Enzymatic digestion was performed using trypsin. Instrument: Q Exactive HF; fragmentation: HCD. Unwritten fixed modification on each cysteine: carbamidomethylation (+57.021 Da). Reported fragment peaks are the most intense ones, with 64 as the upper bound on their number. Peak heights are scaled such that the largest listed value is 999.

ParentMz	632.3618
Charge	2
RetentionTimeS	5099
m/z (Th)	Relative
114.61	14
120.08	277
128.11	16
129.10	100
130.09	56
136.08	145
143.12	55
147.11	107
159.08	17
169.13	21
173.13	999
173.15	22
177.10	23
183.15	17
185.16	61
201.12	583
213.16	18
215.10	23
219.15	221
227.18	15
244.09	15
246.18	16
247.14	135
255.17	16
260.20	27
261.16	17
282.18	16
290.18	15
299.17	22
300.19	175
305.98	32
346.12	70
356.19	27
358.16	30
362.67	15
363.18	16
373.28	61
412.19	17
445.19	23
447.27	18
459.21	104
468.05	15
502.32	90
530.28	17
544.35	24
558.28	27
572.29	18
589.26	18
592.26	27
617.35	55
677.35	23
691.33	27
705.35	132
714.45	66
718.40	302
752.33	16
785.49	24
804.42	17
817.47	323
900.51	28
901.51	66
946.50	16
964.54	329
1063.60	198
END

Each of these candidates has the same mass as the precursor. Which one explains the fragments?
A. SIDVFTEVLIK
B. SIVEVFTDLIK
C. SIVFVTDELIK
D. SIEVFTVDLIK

Answer: C (SIVFVTDELIK).

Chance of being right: 0.99
Peak assignments:
  147.11 y1
  260.20 y2
  373.28 y3
  502.32 y4
  617.35 y5
  718.40 y6
  817.47 y7
  964.54 y8
  1063.60 y9
  201.12 b2
  300.19 b3
  447.27 b4
  129.10 y1-H2O
  130.09 y1-NH3
  282.18 b3-H2O
  173.13 a2
  185.16 internal IV-CO
  213.16 internal IV
  219.15 internal VF-CO
  227.18 internal LI
  247.14 internal VF
  346.12 internal TDE
  358.16 internal DEL
  445.19 internal VTDE
  459.21 internal TDEL
  120.08 F immonium